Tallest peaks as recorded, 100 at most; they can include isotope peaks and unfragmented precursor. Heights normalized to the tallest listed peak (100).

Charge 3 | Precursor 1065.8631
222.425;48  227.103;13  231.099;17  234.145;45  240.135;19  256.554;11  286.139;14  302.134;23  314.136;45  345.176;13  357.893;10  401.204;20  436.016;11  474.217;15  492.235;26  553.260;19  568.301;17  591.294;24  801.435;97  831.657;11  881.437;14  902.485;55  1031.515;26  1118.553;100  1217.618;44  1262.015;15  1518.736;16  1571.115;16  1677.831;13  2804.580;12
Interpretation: SPEPAAAEKPVSEDVAVTEAVSETPIVEESK, 90%
PTMs: none; Molecular formula: C137H223N33O54; Monoisotopic mass: 3194.5718 Da; Precursor error: -1.4 ppm; Explained intensity: 83%; Bond coverage: 12 of 30; Neutral mass: 3194.567 Da; Order not fixed by the main ion series: S1-E3, P4-A6, A7-K9, P10-V17, T18-A20, P25-I26, S30-K31
Fragment assignments:
- y10, 1118.553
- y7, 801.435
- y8, 902.485
- y2, 234.145
- b3, 314.136
- y11, 1217.618
- y9, 1031.515
- y4, 492.235
- y5, 591.294
- int. TEA, 302.134
- int. AVTE, 401.204
- int. PAA, 240.135
- b6, 553.260
- int. PIVEE, 568.301
- int. TE, 231.099
- y14, 1518.736
- y4-H2O, 474.217
- b9, 881.437
- a3, 286.139
- b17, 1677.831
- int. PE, 227.103
- y3-H2O, 345.176

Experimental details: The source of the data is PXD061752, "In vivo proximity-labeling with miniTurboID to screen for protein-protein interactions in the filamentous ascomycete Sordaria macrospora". The specimen is from Sordaria macrospora. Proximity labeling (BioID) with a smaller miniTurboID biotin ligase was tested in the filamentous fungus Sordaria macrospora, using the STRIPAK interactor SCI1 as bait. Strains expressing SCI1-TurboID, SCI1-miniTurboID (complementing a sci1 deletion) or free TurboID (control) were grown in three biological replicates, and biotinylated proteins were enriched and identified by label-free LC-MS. Sample conditions: material: mycelium, biotin affinity-enriched proteins; medium: Biomalt maize medium. The peptides result from digestion with trypsin. MS instrument: Q Exactive HF. Where isotope peaks gave a fragment's charge, it was converted to its singly charged m/z.